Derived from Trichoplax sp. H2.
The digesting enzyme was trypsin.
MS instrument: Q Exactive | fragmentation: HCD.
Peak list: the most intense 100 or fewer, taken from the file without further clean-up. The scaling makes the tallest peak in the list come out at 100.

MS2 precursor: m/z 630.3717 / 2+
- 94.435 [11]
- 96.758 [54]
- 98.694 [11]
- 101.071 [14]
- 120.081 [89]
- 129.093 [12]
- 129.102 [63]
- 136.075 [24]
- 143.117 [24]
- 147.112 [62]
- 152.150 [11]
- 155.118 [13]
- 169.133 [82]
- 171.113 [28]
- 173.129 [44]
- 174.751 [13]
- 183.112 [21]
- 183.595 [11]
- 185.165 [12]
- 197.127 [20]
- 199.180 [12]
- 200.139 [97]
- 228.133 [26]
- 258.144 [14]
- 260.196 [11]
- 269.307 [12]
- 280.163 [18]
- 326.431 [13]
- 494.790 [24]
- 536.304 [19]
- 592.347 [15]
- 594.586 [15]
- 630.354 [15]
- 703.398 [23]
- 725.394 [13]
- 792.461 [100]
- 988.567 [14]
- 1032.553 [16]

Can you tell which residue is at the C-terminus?
It is lysine (K).

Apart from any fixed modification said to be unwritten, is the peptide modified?
No, none to report.

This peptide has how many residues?
The peptide is 12 residues long.

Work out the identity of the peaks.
{"792.46": "y7", "120.08": "imm. F", "129.10": "y1-18", "147.11": "y1", "171.11": "b2", "143.12": "a2", "494.79": "y9^2", "592.35": "y5", "260.20": "y2"}

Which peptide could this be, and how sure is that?
- LGTPVTVANFLK 99%

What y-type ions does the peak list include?
y1, y2, y5, y7 and y9.

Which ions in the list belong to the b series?
b2.

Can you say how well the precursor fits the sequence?
With a calculated m/z of 630.3715, the error comes to +0.3 ppm.

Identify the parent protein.
RWD domain-containing protein (TRIADDRAFT_34127, B3SDR6, Trichoplax adhaerens), residues 144 to 155.